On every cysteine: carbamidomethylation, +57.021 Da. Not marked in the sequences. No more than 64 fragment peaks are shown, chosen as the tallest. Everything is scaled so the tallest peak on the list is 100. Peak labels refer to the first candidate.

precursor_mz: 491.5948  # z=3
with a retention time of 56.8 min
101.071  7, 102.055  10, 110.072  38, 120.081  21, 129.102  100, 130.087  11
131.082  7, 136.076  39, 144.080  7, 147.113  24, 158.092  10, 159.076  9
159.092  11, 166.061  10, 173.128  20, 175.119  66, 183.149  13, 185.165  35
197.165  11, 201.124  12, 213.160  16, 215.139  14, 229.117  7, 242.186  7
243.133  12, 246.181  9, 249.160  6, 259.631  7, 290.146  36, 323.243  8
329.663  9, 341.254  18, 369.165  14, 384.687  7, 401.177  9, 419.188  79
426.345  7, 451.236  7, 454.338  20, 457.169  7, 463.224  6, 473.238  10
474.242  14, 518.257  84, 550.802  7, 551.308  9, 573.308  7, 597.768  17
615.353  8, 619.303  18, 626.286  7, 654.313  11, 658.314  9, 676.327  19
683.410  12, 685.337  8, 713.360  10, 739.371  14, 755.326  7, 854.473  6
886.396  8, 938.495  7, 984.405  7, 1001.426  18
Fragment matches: 175.119 y1 +R, 290.146 y2 +D, 419.188 y3 +E, 518.257 y4 +V, 259.631 y4++, 619.303 y5 +T, 676.327 y6 +G, 242.186 b2 +KL, 341.254 b3 +V, 454.338 b4 +I, 683.410 b7 +N(+0.98)GG, 854.473 b9 +NG, 158.092 y1-NH3, 401.177 y3-H2O, 658.314 y6-H2O, 329.663 y6-H2O++, 886.396 y9-H2O, 1001.426 y10-H2O, 323.243 b3-H2O, 938.495 b10-NH3, 426.345 a4, 131.082 internal GT-CO, 159.076 internal GT, 173.128 internal TV-CO, 185.165 internal LV-CO, 201.124 internal TV, 213.160 internal LV, 229.117 internal IN(+0.98), 102.055 E immonium
Candidate: KLVIN(+0.98)GGNGTVEDR
Confidence: 90%
Mods: deamidation on N5
Molecular formula: C61H105N19O23
Precursor mass error: -0.3 ppm
Bonds covered: 10 of 13
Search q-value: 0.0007
Protein match: CD44 antigen (Cd44, P15379)
Protein positions: 717-730
Taxon: Mus musculus
Observed mass: 1471.763 Da
Residues whose order the peaks leave open: K1-L2, N5-G7

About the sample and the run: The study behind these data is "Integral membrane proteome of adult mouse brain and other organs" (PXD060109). The analysed material came from Mus musculus. Sample details: genotype: wild type; material: spleen; extract: integral membrane fraction (carbonate-extracted); time: adult. Proteins were digested with trypsin.